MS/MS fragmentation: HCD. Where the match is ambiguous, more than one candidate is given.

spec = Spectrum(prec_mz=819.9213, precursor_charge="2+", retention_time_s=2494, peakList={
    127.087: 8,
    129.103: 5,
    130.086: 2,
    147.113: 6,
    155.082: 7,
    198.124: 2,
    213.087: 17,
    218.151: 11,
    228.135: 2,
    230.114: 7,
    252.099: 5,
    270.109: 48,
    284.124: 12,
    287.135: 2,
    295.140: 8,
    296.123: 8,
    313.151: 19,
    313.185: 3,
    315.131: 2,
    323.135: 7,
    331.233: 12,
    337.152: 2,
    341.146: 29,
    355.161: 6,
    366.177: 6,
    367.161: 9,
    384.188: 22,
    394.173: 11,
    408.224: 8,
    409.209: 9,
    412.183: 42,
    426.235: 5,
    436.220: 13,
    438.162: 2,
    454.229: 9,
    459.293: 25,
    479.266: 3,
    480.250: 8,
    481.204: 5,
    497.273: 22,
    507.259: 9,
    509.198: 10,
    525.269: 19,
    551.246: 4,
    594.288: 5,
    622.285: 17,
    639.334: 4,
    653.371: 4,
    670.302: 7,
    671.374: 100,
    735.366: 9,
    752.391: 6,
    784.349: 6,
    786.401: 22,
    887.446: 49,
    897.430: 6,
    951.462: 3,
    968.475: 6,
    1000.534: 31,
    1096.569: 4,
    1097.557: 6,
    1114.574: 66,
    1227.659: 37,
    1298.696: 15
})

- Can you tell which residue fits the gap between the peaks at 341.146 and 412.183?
  With a residue mass of 71.037, alanine (A) matches the gap of 71.037.

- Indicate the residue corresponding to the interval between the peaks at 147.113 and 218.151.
  The gap is 71.038, which matches alanine (A), residue mass 71.037.

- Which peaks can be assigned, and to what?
  147.113 y1 | 218.151 y2 | 331.233 y3 | 459.293 y5 | 671.374 y7 | 786.401 y8 | 887.446 y9 | 1000.534 y10 | 1114.574 y11 | 1227.659 y12 | 1298.696 y13 | 155.082 b2 | 270.109 b3 | 341.146 b4 | 412.183 b5 | 525.269 b6 | 752.391 b8 | 968.475 b10 | 129.103 y1-H2O | 130.086 y1-NH3 | 1096.569 y11-H2O | 1097.557 y11-NH3 | 252.099 b3-H2O | 323.135 b4-H2O | 394.173 b5-H2O | 507.259 b6-H2O | 622.285 b7-NH3 | 735.366 b8-NH3 | 127.087 a2 | 313.151 a4 | 384.188 a5 | 497.273 a6 | 213.087 internal PD | 228.135 internal IN | 284.124 internal PDA | 313.185 internal GALA | 355.161 internal PDAA | 454.229 internal PDGAL

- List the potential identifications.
  GPDAAINLTDPDGALAK
Confidence: 99%

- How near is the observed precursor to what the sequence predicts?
  The calculated m/z equals 819.9203; accordingly, the error equals +1.2 ppm.